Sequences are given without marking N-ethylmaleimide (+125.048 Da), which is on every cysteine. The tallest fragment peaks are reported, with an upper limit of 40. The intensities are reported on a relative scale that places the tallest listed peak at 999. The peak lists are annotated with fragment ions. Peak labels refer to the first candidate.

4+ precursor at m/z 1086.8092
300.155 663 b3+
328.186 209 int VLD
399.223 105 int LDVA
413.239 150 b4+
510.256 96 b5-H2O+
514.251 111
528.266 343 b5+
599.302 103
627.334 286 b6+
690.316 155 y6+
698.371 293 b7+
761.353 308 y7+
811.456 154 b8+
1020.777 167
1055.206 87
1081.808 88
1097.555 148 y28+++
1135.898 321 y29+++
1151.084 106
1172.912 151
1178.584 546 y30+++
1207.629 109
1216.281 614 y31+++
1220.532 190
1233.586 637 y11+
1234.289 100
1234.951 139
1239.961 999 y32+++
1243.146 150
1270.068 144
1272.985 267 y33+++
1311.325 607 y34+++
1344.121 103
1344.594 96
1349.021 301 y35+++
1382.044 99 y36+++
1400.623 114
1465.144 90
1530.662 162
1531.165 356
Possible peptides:
- AEVLDVALQDQIYDQLAQLRPRPSIYDPDFIAANQSDR (prob. 0.90)
Precursor mass error: +5.9 ppm | Explained intensity: 74% | Backbone bonds with an ion: 12 of 37 | Measured neutral mass: 4343.208 Da

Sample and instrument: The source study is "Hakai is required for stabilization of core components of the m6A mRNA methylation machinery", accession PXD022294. Species: Drosophila melanogaster. The enzyme used for digestion was trypsin. Data were collected with HCD fragmentation on Q Exactive Plus.